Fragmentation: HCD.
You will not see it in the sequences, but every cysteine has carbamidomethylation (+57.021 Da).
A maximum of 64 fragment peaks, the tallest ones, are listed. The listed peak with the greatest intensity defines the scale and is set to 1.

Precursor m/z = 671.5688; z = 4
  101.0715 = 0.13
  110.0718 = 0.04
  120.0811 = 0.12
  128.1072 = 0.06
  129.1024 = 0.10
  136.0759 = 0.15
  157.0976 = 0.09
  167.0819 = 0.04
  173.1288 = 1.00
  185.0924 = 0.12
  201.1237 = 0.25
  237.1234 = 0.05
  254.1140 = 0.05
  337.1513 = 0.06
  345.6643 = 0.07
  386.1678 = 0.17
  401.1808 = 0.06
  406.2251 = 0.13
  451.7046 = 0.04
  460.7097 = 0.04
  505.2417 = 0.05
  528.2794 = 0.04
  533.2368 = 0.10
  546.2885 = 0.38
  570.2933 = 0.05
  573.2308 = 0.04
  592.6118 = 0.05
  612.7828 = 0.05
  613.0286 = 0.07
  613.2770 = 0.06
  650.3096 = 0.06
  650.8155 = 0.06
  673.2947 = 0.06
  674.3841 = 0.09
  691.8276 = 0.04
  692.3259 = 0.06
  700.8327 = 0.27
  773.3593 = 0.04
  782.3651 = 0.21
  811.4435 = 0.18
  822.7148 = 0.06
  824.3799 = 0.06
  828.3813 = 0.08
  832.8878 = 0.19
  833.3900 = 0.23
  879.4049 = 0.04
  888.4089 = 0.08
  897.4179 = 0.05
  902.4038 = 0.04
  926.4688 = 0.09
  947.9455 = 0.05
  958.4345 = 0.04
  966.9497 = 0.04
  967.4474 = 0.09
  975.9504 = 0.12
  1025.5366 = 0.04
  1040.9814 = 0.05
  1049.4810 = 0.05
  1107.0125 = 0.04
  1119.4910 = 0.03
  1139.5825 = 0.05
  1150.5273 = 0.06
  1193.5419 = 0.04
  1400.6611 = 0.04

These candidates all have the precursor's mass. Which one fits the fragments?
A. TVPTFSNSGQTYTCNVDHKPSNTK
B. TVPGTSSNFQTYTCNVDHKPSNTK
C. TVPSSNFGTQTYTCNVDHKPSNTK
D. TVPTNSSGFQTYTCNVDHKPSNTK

The answer is C, TVPSSNFGTQTYTCNVDHKPSNTK.

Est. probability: 99%
Peak labels:
| m/z | ion |
|---|---|
| 101.07 | Q immonium |
| 110.07 | H immonium |
| 120.08 | F immonium |
| 129.10 | y1-H2O |
| 136.08 | Y immonium |
| 157.10 | int(PS-CO) |
| 167.08 | int(PS-H2O) |
| 173.13 | a2 |
| 185.09 | int(PS) |
| 201.12 | b2 |
| 386.17 | int(PSSN) |
| 406.23 | y7++ |
| 528.28 | y5-H2O |
| 533.24 | int(PSSNF) |
| 546.29 | y5 |
| 570.29 | y10++ |
| 650.31 | y11++ |
| 650.82 | y11++ iso1 |
| 674.38 | y6 |
| 691.83 | y12-H2O++ |
| 692.33 | y12-NH3++ |
| 700.83 | y12++ |
| 782.37 | y13++ |
| 811.44 | y7 |
| 824.38 | y14-NH3++ |
| 828.38 | y22+++ |
| 832.89 | y14++ |
| 833.39 | y14++ iso1 |
| 888.41 | y15-NH3++ |
| 926.47 | y8 |
| 966.95 | y17-H2O++ |
| 967.45 | y17-NH3++ |
| 975.95 | y17++ |
| 1025.54 | y9 |
| 1040.98 | y18-NH3++ |
| 1049.48 | y18++ |
| 1139.58 | y10 |
| 1193.54 | y21++ |
| 1400.66 | y12 |